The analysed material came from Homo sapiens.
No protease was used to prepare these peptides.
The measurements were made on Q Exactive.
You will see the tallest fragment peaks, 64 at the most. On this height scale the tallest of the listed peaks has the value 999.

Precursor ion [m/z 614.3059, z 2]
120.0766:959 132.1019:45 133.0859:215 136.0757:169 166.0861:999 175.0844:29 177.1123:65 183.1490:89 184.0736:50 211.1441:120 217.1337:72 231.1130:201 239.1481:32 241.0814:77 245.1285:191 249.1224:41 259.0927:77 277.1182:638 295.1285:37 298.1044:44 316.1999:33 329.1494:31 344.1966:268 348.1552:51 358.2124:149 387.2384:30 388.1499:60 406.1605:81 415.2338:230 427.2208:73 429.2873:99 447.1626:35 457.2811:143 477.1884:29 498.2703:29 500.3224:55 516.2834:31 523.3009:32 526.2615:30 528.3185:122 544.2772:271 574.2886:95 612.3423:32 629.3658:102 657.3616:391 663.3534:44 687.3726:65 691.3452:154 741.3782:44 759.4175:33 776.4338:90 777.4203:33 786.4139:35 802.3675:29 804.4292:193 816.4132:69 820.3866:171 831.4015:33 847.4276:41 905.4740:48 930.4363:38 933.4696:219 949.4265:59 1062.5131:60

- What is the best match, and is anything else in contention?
  LPFVAEFEEF
Assignment confidence: 0.99
Alternatives: none in contention

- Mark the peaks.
  166.0861: y1+
277.1182: y2-H2O+
657.3616: b6+
544.2772: int PFVAE
344.1966: int PFV
415.2338: int PFVA
933.4696: b8+
804.4292: b7+
245.1285: int PF
691.3452: int PFVAEF
358.2124: b3+
457.2811: b4+
528.3185: b5+
211.1441: b2+
629.3658: a6+
429.2873: a4+
776.4338: a7+
183.1490: a2+
406.1605: y3-H2O+
259.0927: int EE
241.0814: int EE-H2O
217.1337: int PF-CO
1062.5131: b9+
500.3224: a5+
348.1552: int AEF
905.4740: a8+
295.1285: y2+
786.4139: b7-H2O+

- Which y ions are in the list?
  y1 and y2.

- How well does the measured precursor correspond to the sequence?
  Calculation gives m/z 614.3002, hence an error of +9.2 ppm.

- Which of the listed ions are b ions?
  b2, b3, b4, b5, b6, b7, b8 and b9.

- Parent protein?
  Exocyst complex component 1 (EXOC1, Q9NV70), residues 672 to 681.